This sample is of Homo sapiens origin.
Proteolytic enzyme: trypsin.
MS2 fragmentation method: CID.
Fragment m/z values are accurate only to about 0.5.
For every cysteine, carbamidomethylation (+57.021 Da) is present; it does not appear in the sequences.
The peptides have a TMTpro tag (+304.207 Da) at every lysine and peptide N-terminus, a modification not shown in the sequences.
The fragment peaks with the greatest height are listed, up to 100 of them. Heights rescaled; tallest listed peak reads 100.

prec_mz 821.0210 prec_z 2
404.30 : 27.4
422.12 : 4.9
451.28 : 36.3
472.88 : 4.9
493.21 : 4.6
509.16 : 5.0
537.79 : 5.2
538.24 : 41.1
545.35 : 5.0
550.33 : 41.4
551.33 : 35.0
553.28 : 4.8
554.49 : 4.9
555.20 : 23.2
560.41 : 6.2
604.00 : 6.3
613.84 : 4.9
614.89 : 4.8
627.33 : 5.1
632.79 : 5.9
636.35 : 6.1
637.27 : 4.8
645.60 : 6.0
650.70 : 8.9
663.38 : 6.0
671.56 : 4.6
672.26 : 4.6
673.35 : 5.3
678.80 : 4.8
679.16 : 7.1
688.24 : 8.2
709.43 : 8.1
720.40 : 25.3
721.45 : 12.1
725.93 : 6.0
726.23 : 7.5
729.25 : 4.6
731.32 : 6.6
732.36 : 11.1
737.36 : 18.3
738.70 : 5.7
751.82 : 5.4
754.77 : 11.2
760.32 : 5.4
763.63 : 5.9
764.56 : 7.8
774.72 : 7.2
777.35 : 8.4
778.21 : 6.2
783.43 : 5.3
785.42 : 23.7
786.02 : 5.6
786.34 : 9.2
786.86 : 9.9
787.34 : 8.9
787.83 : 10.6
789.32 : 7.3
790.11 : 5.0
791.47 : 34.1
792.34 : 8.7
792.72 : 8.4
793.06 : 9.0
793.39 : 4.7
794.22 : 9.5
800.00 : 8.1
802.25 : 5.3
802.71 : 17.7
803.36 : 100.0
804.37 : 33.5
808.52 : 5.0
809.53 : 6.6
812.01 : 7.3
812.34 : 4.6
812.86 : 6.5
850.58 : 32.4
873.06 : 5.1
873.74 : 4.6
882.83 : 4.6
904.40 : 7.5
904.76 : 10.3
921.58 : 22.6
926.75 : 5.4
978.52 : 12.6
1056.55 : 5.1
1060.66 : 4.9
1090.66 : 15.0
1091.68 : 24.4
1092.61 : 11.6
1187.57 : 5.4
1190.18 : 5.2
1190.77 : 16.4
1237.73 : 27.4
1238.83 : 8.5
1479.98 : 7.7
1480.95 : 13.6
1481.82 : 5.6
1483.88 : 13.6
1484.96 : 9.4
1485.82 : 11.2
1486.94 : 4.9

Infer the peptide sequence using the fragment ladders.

With a charge of 2+, the precursor at m/z 821.0210 amounts to 1640.027 Da as a neutral molecule.

y series | from C-terminus | start H2O + H+ (19.018):
y1 451.28: +432.26 = K(+304.21)
y2 550.33: +99.05 = V
y3 663.38: +113.05 = L/I
y4 720.40: +57.02 = G
y5 791.47: +71.07 = A
y7 1090.66: +299.19 = a mass that would fit L/I + W
y8 1237.73: +147.07 = F
Step from the last y ion to MH+: 403.30 = V with the terminal +304.21

b ladder (N-terminus first), start = proton (1.007):
b1 404.30: +403.29 = V with the terminal +304.21
b3 737.36: +333.06 = a mass that would fit F + W, or M(+15.99) + W
b4 850.58: +113.22 = L/I
b5 921.58: +71.00 = A
b6 978.52: +56.94 = G
b7 1091.68: +113.16 = L/I
b8 1190.77: +99.09 = V
Between the last b ion and the whole peptide (MH+ - H2O): 432.25 = K(+304.21)

Given the precursor mass, the b ion at 737.36 and the y ion at 1090.66 break bonds that are 185.98 apart: W

The peptide matched here is VFWIAGIVK; its mass is calculated as 1640.031 Da. These steps cannot tell L from I.

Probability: 0.99
Labelled peaks: 404.30 (b1); 451.28 (y1); 550.33 (y2); 663.38 (y3); 709.43 (a3); 720.40 (y4); 721.45 (y4 iso1); 737.36 (b3); 791.47 (y5); 792.34 (y5 iso1); 812.01 (precursor-H2O++); 850.58 (b4); 921.58 (b5); 978.52 (b6); 1090.66 (y7); 1091.68 (b7); 1092.61 (b7 iso1); 1190.77 (b8); 1237.73 (y8); 1238.83 (y8 iso1)